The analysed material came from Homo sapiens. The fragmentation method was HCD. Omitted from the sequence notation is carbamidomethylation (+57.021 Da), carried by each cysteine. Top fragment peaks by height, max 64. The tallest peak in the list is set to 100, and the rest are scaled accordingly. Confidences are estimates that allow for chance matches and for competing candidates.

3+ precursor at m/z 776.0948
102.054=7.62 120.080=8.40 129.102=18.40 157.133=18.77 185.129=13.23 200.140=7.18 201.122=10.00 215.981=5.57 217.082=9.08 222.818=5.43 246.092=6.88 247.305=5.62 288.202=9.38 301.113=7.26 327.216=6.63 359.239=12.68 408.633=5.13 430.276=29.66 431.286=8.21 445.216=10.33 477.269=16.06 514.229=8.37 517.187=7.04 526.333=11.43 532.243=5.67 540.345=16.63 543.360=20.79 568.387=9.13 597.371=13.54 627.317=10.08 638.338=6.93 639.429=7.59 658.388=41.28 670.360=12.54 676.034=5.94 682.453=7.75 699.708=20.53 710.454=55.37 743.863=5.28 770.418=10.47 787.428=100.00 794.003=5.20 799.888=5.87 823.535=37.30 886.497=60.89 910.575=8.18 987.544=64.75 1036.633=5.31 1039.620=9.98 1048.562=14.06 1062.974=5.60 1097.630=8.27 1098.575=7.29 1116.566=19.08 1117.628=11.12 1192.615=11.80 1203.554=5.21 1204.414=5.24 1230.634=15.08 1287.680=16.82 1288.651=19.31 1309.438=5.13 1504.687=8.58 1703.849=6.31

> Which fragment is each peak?
y2 at 288.202 | y3 at 359.239 | y4 at 430.276 | y5 at 543.360 | y6 at 658.388 | y7 at 787.428 | y8 at 886.497 | y9 at 987.544 | y11 at 1230.634 | b2 at 185.129 | b6 at 540.345 | b7 at 597.371 | b8 at 710.454 | b9 at 823.535 | b10 at 910.575 | b11 at 1039.620 | b14(2+) at 670.360 | b16(2+) at 770.418 | y5-NH3 at 526.333 | y10-H2O at 1098.575 | y14-NH3(2+) at 743.863 | a2 at 157.133 | internal AK at 200.140 | internal IS at 201.122 | internal SE at 217.082 | internal EGN at 301.113 | imm E at 102.054

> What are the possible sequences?
AIAKGVGIISEGNETVEDIAARL - very strong, 99%

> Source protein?
Sodium/potassium-transporting ATPase subunit alpha-1 (ATP1A1, P05023), residues 626 to 648 (not unique: other genes encoding it, 2).

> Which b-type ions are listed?
b2, b6, b7, b8, b9, b10, b11, b14 and b16.

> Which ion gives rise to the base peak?
mz=787.428; ion=y7; description=the last 7 residues (EDIAARL), charge 1+